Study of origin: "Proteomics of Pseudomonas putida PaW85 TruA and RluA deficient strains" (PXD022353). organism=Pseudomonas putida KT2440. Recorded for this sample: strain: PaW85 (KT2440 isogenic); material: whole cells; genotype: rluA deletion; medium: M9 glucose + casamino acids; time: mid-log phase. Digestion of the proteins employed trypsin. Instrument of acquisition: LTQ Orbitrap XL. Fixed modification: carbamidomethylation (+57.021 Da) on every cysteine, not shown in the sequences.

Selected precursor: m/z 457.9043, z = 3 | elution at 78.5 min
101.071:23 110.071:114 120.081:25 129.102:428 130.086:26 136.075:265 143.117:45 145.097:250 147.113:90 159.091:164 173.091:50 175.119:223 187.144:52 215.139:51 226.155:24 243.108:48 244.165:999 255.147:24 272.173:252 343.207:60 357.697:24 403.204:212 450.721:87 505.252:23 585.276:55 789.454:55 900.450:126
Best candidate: TAWIADGKADAPR
Posterior probability: 99%
Modified residues: none
Molecular formula: C60H94N18O19
Precursor mass error: -2.3 ppm
Backbone bonds with an ion: 6 of 12
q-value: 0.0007
From protein: Thiol:disulfide interchange protein (dsbG, Q88F62)
Protein positions: 108-120
Organism: Pseudomonas putida
Neutral mass: 1370.691 Da
Peak assignments:
| m/z | ion |
|---|---|
| 175.119 | y1 |
| 272.173 | y2 |
| 343.207 | y3 |
| 357.697 | y7^2 |
| 900.450 | y9 |
| 173.091 | b2 |
| 255.147 | y2-NH3 |
| 145.097 | a2 |
| 159.091 | W immonium |